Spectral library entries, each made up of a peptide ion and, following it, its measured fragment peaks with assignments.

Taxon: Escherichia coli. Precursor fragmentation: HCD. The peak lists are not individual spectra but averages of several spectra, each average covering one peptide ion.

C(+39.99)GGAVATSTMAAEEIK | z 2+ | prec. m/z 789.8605
102.055 <11> (Imm-E)
110.071 <49>
120.081 <34>
129.066 <15>
129.103 <36> (y1-H2O)
130.087 <22> (y1-NH3)
136.076 <48>
143.118 <16>
147.113 <40> (y1)
173.093 <11>
173.128 <14>
175.119 <56>
187.109 <10>
187.145 <13>
197.130 <12>
200.103 <22>
201.088 <11>
201.123 <14>
215.140 <14>
232.141 <20>
258.056 <19> (b3)
258.107 <13>
260.198 <19> (y2)
265.119 <14>
277.087 <13>
301.097 <48> (a4)
329.092 <100> (b4)
338.184 <21>
390.172 <13>
400.167 <30> (a5)
428.160 <39> (b5)
499.194 <15> (b6)
518.287 <11> (y4)
589.318 <17> (y5)
660.356 <18> (y6)
756.881 <13>
929.455 <13>
979.483 <12> (y9)
1080.534 <13> (y10)
1151.561 <16> (y11)
Certainty: 99%

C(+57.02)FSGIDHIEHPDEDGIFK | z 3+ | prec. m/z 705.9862
110.072 <23> (Imm-H)
120.081 <27> (Imm-F)
129.103 <23> (y1-H2O)
130.087 <13> (y1-NH3)
133.043 <25> (a1)
136.076 <10>
147.113 <22> (y1)
175.120 <7>
189.103 <10>
205.101 <8>
217.098 <7>
233.096 <10>
235.091 <9>
253.094 <6> (int DH)
263.085 <16>
280.112 <100> (a2)
294.182 <30> (y2)
308.107 <16> (b2)
395.139 <10> (b3)
460.723 <9> (y8 2+)
464.288 <14> (y4)
510.232 <9>
514.179 <7> (int PDEDG)
599.268 <7>
623.316 <7>
701.797 <12>
708.358 <7> (y6)
715.412 <7>
718.845 <9> (y12 2+)
752.359 <8>
776.359 <6> (y13 2+)
823.384 <7> (y7)
855.348 <8> (b15 2+)
861.416 <11> (y15 2+)
889.419 <9>
902.453 <5>
904.927 <23> (y16 2+)
920.438 <32> (y8)
1057.497 <9> (y9)
1186.540 <10> (y10)
Certainty: 99%

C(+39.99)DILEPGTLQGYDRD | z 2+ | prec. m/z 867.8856
102.055 <4> (Imm-E)
110.071 <8>
120.081 <24>
124.617 <4>
129.102 <15>
130.086 <8>
136.076 <11> (Imm-Y)
143.118 <8>
147.113 <8>
155.081 <4> (int PG)
157.097 <4>
169.097 <4>
169.133 <5>
175.119 <13>
185.164 <5>
187.144 <7> (int TL-CO)
199.180 <5>
201.123 <8> (int DI-CO)
215.139 <8> (int TL)
228.134 <7>
229.118 <5> (int DI)
243.133 <21> (int LE)
256.129 <6> (int PGT)
290.145 <11> (y2)
312.155 <8>
344.127 <15> (a3)
372.121 <37> (b3)
457.209 <8> (a4)
485.206 <18> (b4)
552.259 <8> (y10-H2O 2+)
561.264 <39> (y10 2+)
625.255 <17> (y5)
736.293 <5> (y6-NH3)
753.316 <11> (y6)
967.443 <4> (y8)
1006.490 <6>
1024.463 <8> (y9)
1104.492 <4> (y10-NH3)
1121.521 <100> (y10)
1250.563 <7> (y11)
Certainty: 99%